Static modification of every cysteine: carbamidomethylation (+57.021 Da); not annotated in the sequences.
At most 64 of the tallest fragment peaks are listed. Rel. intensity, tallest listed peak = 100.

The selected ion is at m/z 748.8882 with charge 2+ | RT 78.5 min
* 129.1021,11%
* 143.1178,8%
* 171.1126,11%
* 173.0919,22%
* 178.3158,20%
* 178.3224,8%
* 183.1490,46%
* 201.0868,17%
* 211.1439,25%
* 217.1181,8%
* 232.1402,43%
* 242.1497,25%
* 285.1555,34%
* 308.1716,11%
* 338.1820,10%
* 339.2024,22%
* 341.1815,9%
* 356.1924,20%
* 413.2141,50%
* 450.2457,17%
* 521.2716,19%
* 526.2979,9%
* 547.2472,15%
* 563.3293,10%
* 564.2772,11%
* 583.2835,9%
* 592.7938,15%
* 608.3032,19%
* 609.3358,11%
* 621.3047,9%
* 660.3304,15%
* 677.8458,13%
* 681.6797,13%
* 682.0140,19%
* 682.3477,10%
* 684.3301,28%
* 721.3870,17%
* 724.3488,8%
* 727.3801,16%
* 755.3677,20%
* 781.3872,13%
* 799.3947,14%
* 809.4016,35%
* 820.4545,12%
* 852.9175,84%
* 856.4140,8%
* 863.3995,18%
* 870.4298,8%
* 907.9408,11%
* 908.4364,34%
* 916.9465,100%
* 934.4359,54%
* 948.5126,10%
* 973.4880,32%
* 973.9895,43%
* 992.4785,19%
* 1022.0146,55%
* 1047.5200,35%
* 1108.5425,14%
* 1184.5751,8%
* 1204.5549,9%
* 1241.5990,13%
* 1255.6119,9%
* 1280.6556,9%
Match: unknown

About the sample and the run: Digestion: trypsin. Fragmentation = HCD.